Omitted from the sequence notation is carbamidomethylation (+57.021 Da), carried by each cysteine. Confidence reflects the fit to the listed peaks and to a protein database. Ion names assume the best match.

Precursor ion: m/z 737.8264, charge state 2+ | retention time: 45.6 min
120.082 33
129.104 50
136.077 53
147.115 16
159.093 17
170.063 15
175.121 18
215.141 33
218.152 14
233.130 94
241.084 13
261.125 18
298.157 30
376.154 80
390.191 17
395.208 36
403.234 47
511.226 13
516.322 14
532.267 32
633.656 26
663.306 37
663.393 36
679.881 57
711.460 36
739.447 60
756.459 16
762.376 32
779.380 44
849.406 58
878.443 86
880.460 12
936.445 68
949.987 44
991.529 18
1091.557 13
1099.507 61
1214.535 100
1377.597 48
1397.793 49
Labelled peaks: y1 (175.121) | y3 (395.208) | y4 (532.267) | y5 (663.306) | y6 (762.376) | y7 (849.406) | y8 (936.445) | y9 (1099.507) | y10 (1214.535) | y11 (1377.597) | b2 (261.125) | b3 (376.154) | a2 (233.130) | imm Y (136.077)
Shortlist: {"PYDYSSVMHYGR": 0.99}
Calculated mass: 1473.6347 Da | Mass error: +2.4 ppm | Explained intensity: 48% | Protein match: Astacin-like metalloendopeptidase (ASTL, Q6HA08) | Protein positions: 229-240 | Species: Homo sapiens | Precursor neutral mass: 1473.638 Da | Order not fixed by the main ion series: Y10-G11

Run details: The analysed material came from Homo sapiens. Fragmentation method: HCD.